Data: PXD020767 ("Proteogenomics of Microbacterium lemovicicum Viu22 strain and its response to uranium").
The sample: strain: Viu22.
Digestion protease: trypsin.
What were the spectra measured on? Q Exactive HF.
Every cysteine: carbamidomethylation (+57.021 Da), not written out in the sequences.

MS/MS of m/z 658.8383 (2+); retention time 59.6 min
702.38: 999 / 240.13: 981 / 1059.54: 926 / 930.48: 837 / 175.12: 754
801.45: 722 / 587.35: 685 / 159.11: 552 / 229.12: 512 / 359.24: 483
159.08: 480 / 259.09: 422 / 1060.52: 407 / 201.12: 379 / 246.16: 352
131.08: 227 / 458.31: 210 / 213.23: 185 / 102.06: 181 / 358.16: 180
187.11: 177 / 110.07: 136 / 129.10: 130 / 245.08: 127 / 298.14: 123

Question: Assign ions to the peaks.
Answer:
175.12 y1 +R
246.16 y2 +A
359.24 y3 +I
458.31 y4 +V
587.35 y5 +E
702.38 y6 +D
801.45 y7 +V
930.48 y8 +E
1059.54 y9 +E
159.08 b2 +AS
240.13 b3-H2O
131.08 a2
159.11 internal SV-CO
187.11 internal SV
201.12 internal VE-CO
229.12 internal VE
245.08 internal DE
259.09 internal EE
358.16 internal VEE
102.06 imm E

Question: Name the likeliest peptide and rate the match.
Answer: ASVEEVDEVIAR, very strong